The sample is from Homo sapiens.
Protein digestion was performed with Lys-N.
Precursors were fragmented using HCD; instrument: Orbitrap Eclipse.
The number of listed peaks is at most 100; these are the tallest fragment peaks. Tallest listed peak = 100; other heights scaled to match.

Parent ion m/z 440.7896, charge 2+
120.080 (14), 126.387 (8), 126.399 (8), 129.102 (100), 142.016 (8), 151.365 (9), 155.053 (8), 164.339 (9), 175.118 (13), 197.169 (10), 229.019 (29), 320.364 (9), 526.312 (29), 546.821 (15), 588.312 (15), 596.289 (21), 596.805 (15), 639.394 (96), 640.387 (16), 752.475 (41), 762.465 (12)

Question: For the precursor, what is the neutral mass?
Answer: That works out to 879.565 Da: (m/z − 1.00728) × 2.

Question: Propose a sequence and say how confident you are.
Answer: KIITHLR
Chance of being right: 90%

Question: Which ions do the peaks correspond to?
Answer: y1+ = 175.12; y4+ = 526.31; y5+ = 639.39; y6+ = 752.48